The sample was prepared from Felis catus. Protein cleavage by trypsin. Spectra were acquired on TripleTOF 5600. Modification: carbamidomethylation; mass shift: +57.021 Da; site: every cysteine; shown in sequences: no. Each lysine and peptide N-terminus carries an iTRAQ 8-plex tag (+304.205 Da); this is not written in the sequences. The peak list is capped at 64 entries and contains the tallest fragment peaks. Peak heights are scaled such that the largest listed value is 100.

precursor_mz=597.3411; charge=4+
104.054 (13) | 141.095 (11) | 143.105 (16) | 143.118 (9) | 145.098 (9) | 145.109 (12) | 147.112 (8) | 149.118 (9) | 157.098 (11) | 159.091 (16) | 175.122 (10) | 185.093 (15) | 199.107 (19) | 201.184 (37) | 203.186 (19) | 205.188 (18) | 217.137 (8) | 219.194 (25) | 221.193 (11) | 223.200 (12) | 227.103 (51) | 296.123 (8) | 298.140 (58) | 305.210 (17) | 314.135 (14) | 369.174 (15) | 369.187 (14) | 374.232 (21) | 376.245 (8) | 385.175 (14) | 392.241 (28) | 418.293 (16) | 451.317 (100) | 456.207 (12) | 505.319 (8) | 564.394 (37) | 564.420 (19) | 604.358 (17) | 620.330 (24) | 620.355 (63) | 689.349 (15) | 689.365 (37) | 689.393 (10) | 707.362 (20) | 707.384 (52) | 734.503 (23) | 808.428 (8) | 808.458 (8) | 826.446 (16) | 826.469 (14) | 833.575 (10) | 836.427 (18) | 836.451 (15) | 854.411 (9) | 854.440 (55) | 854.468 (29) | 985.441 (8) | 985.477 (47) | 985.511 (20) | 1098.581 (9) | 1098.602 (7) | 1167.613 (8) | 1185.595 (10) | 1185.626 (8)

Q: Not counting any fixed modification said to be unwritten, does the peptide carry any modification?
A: No.

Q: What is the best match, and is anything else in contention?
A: SLDSFMLSPEAAVGLLK - very high

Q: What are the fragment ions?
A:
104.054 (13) [imm(M)] | 141.095 (11) [unassigned] | 143.105 (16) [unassigned] | 143.118 (9) [unassigned] | 145.098 (9) [unassigned] | 145.109 (12) [unassigned] | 147.112 (8) [unassigned] | 149.118 (9) [unassigned] | 157.098 (11) [unassigned] | 159.091 (16) [unassigned] | 175.122 (10) [unassigned] | 185.093 (15) [unassigned] | 199.107 (19) [unassigned] | 201.184 (37) [unassigned] | 203.186 (19) [unassigned] | 205.188 (18) [unassigned] | 217.137 (8) [unassigned] | 219.194 (25) [unassigned] | 221.193 (11) [unassigned] | 223.200 (12) [unassigned] | 227.103 (51) [unassigned] | 296.123 (8) [int SPE-H2O] | 298.140 (58) [int PEA] | 305.210 (17) [intact tag] | 314.135 (14) [int SPE] | 369.174 (15) [int PEAA] | 369.187 (14) [unassigned] | 374.232 (21) [unassigned] | 376.245 (8) [unassigned] | 385.175 (14) [unassigned] | 392.241 (28) [b1] | 418.293 (16) [unassigned] | 451.317 (100) [y1] | 456.207 (12) [unassigned] | 505.319 (8) [b2] | 564.394 (37) [y2] | 564.420 (19) [unassigned] | 604.358 (17) [unassigned] | 620.330 (24) [unassigned] | 620.355 (63) [b3] | 689.349 (15) [unassigned] | 689.365 (37) [b4-H2O] | 689.393 (10) [unassigned] | 707.362 (20) [unassigned] | 707.384 (52) [b4] | 734.503 (23) [y4] | 808.428 (8) [unassigned] | 808.458 (8) [unassigned] | 826.446 (16) [unassigned] | 826.469 (14) [unassigned] | 833.575 (10) [y5] | 836.427 (18) [unassigned] | 836.451 (15) [b5-H2O] | 854.411 (9) [unassigned] | 854.440 (55) [unassigned] | 854.468 (29) [b5] | 985.441 (8) [unassigned] | 985.477 (47) [unassigned] | 985.511 (20) [b6] | 1098.581 (9) [b7] | 1098.602 (7) [unassigned] | 1167.613 (8) [b8-H2O] | 1185.595 (10) [unassigned] | 1185.626 (8) [b8]

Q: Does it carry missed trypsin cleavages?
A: The peptide contains none.

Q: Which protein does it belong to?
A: Exportin-1/Importin-beta-like domain-containing protein (TNPO3, A0ABI7X138), residues 581 to 597.

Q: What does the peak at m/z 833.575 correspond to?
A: m/z: 833.575 | Ion: y5 | Description: the last 5 residues (VGLLK), charge 1+

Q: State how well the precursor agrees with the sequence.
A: m/z calculated: 597.3432. Resulting error: -3.6 ppm.